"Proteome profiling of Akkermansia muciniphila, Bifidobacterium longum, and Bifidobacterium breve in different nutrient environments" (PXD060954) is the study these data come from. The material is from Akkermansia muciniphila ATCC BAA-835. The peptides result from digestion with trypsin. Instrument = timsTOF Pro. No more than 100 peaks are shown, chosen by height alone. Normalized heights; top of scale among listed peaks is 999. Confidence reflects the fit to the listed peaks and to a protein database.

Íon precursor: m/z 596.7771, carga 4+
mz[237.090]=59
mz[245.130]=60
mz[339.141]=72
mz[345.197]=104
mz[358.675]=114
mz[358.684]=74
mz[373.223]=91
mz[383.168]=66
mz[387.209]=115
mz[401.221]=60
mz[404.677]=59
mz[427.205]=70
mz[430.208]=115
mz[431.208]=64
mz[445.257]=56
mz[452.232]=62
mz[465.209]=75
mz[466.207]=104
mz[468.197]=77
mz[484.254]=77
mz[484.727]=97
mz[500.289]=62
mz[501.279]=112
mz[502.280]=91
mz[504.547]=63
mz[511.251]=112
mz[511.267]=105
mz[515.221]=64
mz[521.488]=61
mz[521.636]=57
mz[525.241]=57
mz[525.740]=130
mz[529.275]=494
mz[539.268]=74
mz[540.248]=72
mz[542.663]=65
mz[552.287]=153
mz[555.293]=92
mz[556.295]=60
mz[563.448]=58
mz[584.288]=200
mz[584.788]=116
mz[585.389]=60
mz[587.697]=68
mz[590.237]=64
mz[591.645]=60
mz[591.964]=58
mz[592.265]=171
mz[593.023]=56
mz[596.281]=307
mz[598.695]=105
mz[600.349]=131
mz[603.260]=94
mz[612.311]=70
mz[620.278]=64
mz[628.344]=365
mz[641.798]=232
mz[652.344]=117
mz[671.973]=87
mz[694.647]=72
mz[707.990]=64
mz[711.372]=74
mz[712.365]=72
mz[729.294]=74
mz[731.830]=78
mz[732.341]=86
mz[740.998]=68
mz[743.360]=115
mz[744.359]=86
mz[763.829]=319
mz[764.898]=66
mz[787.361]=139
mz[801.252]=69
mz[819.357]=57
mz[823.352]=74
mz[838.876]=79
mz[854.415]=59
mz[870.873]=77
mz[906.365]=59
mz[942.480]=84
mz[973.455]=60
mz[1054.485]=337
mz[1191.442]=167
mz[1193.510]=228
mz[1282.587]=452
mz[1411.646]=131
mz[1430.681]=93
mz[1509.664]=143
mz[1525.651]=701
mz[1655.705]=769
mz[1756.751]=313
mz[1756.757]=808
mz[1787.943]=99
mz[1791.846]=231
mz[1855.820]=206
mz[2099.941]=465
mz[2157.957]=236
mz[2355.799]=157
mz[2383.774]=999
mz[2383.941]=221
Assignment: VGAGPFVTEDEDISNHLHSM(+15.99)GR (99%)
PTMs: oxidation on M20
Calculated mass: 2383.0863 Da
Cleavages seen: 13 of 21
Species: Akkermansia muciniphila
Observed mass: 2383.079 Da
Order not shown by the fragments: V1-G4, P5-F6, S14-N15, S19-R22
Fragment matches: 466.21 is y4+, 603.26 is y5+, 358.68 is y6++, 427.21 is y7++, 1054.49 is y9+, 584.29 is y10++, 1282.59 is y11+, 641.80 is y11++, 1411.65 is y12+, 763.83 is y13++, 1655.71 is y14+, 1756.76 is y15+, 1855.82 is y16+, 2099.94 is y18+, 529.28 is b6+, 628.34 is b7+, 973.46 is b10+, 539.27 is y5-CH4SO+, 552.29 is y10-CH4SO++, 1509.66 is y13-NH3+, 819.36 is y14-H2O++, 511.27 is b6-H2O+, 711.37 is b8-H2O+, 501.28 is a6+, 600.35 is a7+, 592.27 is prec-H2O++++, 245.13 is internal PF, 339.14 is internal SNH, 401.22 is internal GPFV, 584.79 is y10++ isotope